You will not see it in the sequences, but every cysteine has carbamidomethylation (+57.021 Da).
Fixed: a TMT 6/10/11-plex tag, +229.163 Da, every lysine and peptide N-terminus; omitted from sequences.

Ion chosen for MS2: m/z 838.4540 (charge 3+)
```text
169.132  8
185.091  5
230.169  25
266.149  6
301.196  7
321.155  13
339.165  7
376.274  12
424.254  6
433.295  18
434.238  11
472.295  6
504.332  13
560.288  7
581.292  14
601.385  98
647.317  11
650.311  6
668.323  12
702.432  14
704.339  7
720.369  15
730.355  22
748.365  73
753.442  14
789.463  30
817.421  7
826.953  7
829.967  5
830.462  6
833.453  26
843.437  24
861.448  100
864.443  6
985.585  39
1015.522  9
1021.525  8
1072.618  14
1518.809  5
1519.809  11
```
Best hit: ESNSTIPGPSLESPVSTPAGK
Est. probability: 99%
Competing matches: -
Chemical formula: C103[13C]8H183N25[15N]2O38 | Error: -1.0 ppm | Intensity explained: 81% | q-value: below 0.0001 | Organism: Felis catus | Neutral mass: 2512.340 Da
Explained peaks: 376.274 -> y1 | 433.295 -> y2 | 504.332 -> y3 | 601.385 -> y4 | 301.196 -> y4++ | 702.432 -> y5 | 789.463 -> y6 | 985.585 -> y8 | 1072.618 -> y9 | 826.953 -> y15++ | 560.288 -> b3 | 647.317 -> b4 | 748.365 -> b5 | 861.448 -> b6 | 1015.522 -> b8 | 730.355 -> b5-H2O | 843.437 -> b6-H2O | 720.369 -> a5 | 833.453 -> a6 | 185.091 -> internal PS | 339.165 -> internal PGPS | 581.292 -> internal PGPSLE | 230.169 -> cleaved tag

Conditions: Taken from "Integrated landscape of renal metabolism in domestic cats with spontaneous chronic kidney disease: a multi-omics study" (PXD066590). The sample was prepared from Felis catus. Sample conditions: material: kidney cortex. The proteins had been digested by trypsin. Source instrument: Orbitrap Fusion Lumos.